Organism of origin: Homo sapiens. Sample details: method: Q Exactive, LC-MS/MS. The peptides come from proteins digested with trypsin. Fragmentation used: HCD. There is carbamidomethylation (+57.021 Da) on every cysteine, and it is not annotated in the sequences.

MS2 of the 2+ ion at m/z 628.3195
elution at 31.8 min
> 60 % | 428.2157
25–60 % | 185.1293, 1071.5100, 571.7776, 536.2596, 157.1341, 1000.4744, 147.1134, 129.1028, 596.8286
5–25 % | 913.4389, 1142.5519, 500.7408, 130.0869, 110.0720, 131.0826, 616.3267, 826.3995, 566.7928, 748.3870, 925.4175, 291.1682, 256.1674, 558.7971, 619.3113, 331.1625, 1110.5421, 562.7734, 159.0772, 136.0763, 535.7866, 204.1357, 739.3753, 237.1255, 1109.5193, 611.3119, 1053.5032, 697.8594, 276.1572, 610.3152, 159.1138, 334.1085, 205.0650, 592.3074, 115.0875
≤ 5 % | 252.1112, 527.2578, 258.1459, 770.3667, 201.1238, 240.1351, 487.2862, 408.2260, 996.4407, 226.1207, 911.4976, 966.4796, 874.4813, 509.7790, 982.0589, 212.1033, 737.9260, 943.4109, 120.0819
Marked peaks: y1 +K = 147.1134, y5 = 592.3074, y6 +F = 739.3753, y8 +SS = 913.4389, y9 +S = 1000.4744, y9^2 = 500.7408, y10 +A = 1071.5100, y10^2 = 536.2596, y11 +A = 1142.5519, y11^2 = 571.7776, b2 +IA = 185.1293, b3 +A = 256.1674, b11 = 1109.5193, y1-H2O = 129.1028, y1-NH3 = 130.0869, y3-H2O = 331.1625, y10-H2O = 1053.5032, y10-H2O^2 = 527.2578, y11-H2O^2 = 562.7734, a2 = 157.1341, precursor-H2O^2 = 619.3113, AS-CO internal = 131.0826, AS internal = 159.0772, Imm-F = 120.0819
Potential peptides:
#1 IAASSSFRSSDK (0.99)
Formula: C52H86N16O20; Precursor error: +3.2 ppm; Intensity explained: 58%; Protein: Endophilin-A2 (SH3GL1, Q99961); Location: 283-294; Protein's organism: Homo sapiens; Order not shown by the fragments: R8-D11